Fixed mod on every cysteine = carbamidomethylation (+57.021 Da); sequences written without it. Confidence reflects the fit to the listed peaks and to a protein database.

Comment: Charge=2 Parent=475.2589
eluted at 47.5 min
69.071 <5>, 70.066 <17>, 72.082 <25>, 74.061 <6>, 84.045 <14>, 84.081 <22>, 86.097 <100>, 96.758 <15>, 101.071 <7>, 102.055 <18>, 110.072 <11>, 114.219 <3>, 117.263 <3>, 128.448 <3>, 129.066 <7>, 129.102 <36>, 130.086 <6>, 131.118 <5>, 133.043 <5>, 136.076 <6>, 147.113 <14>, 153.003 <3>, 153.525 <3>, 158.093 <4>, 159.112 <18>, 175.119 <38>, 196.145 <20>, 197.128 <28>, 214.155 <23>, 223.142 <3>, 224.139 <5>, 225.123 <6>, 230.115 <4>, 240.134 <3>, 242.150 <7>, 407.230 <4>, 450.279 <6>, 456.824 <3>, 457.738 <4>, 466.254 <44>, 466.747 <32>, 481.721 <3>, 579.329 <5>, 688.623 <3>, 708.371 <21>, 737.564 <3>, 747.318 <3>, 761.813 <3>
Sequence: QIEEFKR
Confidence in the match: strong, 90%
Mods: none | Elemental formula: C42H68N12O13 | Calculated mass: 948.5029 Da | Precursor error: +0.4 ppm | Intensity explained: 56% | Cleavages seen: 4 of 6
Ions assigned: immonium L/I = 86.097; prec-18(2+) = 466.254; y1 = 175.119; prec-17(2+) = 466.747; a2 = 214.155; immonium K-17 = 84.081; y5 = 708.371; immonium E = 102.055; immonium E-18 = 84.045; a1 = 101.071; b2 = 242.150; b2-17 = 225.123; y3 = 450.279; b2-18 = 224.139; y4 = 579.329; y1-17 = 158.093

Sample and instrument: Sample species: Trichoplax sp. H2. Sample conditions: material: whole animals. Proteolytic enzyme: trypsin. How were the spectra acquired? On Q Exactive, using HCD.